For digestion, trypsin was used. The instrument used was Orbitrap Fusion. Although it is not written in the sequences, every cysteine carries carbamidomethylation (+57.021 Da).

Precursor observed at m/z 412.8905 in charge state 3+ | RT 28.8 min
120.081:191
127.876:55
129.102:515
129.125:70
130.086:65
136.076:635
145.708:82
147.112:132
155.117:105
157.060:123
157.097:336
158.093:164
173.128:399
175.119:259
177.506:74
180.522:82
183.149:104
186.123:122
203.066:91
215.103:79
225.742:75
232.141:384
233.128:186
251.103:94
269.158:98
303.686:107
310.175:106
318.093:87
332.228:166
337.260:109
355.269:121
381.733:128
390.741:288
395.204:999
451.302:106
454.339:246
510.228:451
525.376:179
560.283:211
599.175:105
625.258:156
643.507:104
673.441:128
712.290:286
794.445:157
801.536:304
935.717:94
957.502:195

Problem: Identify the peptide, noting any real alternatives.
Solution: KLLVASDDYGR
Match confidence: 99%

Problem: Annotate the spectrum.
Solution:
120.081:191 unassigned
127.876:55 unassigned
129.102:515 unassigned
129.125:70 unassigned
130.086:65 unassigned
136.076:635 imm(Y)
145.708:82 unassigned
147.112:132 unassigned
155.117:105 unassigned
157.060:123 unassigned
157.097:336 unassigned
158.093:164 y1-NH3
173.128:399 unassigned
175.119:259 y1
177.506:74 unassigned
180.522:82 unassigned
183.149:104 unassigned
186.123:122 unassigned
203.066:91 internal SD
215.103:79 unassigned
225.742:75 unassigned
232.141:384 y2
233.128:186 unassigned
251.103:94 unassigned
269.158:98 unassigned
303.686:107 unassigned
310.175:106 unassigned
318.093:87 internal SDD
332.228:166 unassigned
337.260:109 b3-H2O
355.269:121 b3
381.733:128 unassigned
390.741:288 unassigned
395.204:999 y3
451.302:106 unassigned
454.339:246 b4
510.228:451 y4
525.376:179 b5
560.283:211 unassigned
599.175:105 unassigned
625.258:156 y5
643.507:104 unassigned
673.441:128 unassigned
712.290:286 y6
794.445:157 unassigned
801.536:304 unassigned
935.717:94 unassigned
957.502:195 unassigned

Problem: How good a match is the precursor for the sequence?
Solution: The deviation from the calculated m/z of 412.8909 is -1.1 ppm.

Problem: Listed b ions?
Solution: b3, b4 and b5.